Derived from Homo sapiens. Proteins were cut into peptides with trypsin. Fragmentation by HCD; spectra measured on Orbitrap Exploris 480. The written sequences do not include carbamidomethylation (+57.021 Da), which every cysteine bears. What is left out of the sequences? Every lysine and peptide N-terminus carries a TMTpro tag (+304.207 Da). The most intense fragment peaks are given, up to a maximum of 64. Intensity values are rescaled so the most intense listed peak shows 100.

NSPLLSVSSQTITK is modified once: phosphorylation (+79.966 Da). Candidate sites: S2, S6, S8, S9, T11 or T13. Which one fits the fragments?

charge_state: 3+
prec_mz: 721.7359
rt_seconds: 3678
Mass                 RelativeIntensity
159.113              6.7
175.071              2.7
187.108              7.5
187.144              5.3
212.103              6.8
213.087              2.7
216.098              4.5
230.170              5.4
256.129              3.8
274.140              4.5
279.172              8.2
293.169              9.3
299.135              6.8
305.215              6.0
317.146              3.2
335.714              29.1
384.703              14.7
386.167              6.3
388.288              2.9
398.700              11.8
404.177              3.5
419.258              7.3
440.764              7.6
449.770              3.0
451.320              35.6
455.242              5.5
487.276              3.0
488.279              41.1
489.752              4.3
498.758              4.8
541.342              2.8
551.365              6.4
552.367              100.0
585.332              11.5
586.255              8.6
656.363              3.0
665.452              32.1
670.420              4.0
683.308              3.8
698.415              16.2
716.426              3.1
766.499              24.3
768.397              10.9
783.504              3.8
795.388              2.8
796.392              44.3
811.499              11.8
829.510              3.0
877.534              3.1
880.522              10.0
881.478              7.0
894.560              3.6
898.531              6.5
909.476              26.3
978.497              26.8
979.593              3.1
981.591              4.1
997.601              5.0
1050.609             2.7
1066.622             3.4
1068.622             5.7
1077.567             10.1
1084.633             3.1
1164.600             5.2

S2, not S6, is consistent with b2 at 586.255, b4 at 796.392 and b5 at 909.476. The signal assigned to b2 at 586.255, b4 at 796.392 and b5 at 909.476 is compatible with S2 and not with S8. Fits S2, not S9: b2 at 586.255, b4 at 796.392 and b5 at 909.476. The modification sits at S2, so the peptide is NS(+79.97)PLLSVSSQTITK.

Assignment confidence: secure
Annotation: 159.113 = SV-CO internal; 175.071 = SS internal; 187.108 = SV internal; 216.098 = SQ internal; 256.129 = SVS-H2O internal; 274.140 = SVS internal; 299.135 = SQT-H2O internal; 305.215 = whole tag; 317.146 = SQT internal; 404.177 = SSQT internal; 419.258 = b1; 451.320 = y1; 488.279 = b2-H3PO4; 552.367 = y2; 585.332 = b3-H3PO4; 586.255 = b2; 665.452 = y3; 683.308 = b3; 698.415 = b4-H3PO4; 766.499 = y4; 768.397 = a4; 796.392 = b4; 811.499 = b5-H3PO4; 877.534 = y5-NH3; 881.478 = a5; 894.560 = y5; 898.531 = b6-H3PO4; 909.476 = b5; 978.497 = b6-H2O; 981.591 = y6; 997.601 = b7-H3PO4; 1050.609 = y7-H2O; 1068.622 = y7; 1077.567 = b7-H2O; 1084.633 = b8-H3PO4; 1164.600 = b8-H2O